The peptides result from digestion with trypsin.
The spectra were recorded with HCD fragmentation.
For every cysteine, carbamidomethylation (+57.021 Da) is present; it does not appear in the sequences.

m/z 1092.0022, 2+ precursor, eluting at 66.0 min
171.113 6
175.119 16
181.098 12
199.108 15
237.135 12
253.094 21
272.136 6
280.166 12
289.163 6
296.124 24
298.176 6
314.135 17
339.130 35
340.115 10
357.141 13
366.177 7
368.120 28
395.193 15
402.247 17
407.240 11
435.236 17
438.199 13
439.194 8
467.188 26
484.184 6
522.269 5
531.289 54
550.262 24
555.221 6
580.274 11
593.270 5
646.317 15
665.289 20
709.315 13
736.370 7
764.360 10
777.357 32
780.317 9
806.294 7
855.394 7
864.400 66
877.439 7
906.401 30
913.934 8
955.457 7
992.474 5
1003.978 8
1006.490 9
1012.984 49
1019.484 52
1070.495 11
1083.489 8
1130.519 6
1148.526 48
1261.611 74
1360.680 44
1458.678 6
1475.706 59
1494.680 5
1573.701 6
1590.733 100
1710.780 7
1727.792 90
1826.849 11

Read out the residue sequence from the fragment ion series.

With m/z 1092.0022 and charge 2+, the precursor has a neutral mass of 2181.990 Da.

y series | from C-terminus | start H2O + H+ (19.018):
y1 175.119: +156.101 = R
y2 289.163: +114.044 = N
y3 402.247: +113.084 = L/I
y4 531.289: +129.042 = E
y5 646.317: +115.028 = D
y6 777.357: +131.040 = M
y7 906.401: +129.044 = E
y8 1019.484: +113.083 = L/I
y9 1148.526: +129.042 = E
y10 1261.611: +113.085 = L/I
y11 1360.680: +99.069 = V
y12 1475.706: +115.026 = D
y13 1590.733: +115.027 = D
y14 1727.792: +137.059 = H
y15 1826.849: +99.057 = V
End of the y ladder to MH+: 356.15 = an unread stretch

The b series goes from the N-terminus, and its starting value is a proton (1.007):
b(n) 357.141: +356.134 = an unread stretch
b(n) 593.270: +236.129 = a gap (could be H + V, in either order)

Partial sequence: [356.134 Da]VHDDVLELEMDELNR. Any L could be I.

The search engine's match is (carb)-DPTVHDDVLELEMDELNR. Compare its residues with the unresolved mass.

The gap of 356.134 is (carb)-DPT, calculated 356.133.
Peptide mass: 2181.985 Da (calculated).

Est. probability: 99%
Fragment matches: 175.12 [y1], 289.16 [y2], 402.25 [y3], 531.29 [y4], 646.32 [y5], 777.36 [y6], 906.40 [y7], 1019.48 [y8], 1148.53 [y9], 1261.61 [y10], 1360.68 [y11], 1475.71 [y12], 1590.73 [y13], 1727.79 [y14], 864.40 [y14++], 1826.85 [y15], 913.93 [y15++], 1012.98 [y17++], 357.14 [b3], 593.27 [b5], 272.14 [y2-NH3], 1130.52 [y9-H2O], 1458.68 [y12-NH3], 1573.70 [y13-NH3], 1710.78 [y14-NH3], 855.39 [y14-H2O++], 955.46 [y16-H2O++], 1003.98 [y17-H2O++], 339.13 [b3-H2O], 438.20 [b4-H2O], 1083.49 [precursor-NH3++], 171.11 [PT-CO internal], 181.10 [PT-H2O internal], 199.11 [PT internal], 237.14 [VH internal], 253.09 [HD internal], 280.17 [PTV-H2O internal], 298.18 [PTV internal], 368.12 [HDD internal], 435.24 [PTVH internal], 467.19 [VHDD internal], 550.26 [PTVHD internal], 665.29 [PTVHDD internal]